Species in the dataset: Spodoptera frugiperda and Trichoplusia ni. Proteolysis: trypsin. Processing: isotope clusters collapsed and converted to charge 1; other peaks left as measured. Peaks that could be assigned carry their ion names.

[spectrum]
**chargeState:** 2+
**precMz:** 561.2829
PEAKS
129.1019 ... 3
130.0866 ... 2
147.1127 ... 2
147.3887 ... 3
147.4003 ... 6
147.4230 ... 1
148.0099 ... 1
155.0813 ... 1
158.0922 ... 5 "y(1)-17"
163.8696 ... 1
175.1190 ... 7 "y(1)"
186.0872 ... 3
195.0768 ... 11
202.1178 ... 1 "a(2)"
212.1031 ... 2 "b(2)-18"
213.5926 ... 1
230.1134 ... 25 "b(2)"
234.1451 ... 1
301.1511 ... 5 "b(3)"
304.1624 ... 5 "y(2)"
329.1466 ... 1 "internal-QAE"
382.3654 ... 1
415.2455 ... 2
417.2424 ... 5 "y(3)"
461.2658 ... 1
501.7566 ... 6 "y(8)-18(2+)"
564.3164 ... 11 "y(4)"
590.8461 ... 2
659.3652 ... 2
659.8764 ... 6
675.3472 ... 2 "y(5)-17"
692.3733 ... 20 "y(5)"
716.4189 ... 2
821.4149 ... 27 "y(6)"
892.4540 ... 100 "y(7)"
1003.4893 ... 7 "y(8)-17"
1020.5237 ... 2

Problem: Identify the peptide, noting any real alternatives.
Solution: TQAEQFIER
Probability: 0.99

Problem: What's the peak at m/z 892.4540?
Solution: m/z 892.4540 is identified as y(7), representing the last 7 residues (AEQFIER), charge 1+.

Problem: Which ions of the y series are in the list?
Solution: y1, y2, y3, y4, y5, y6 and y7.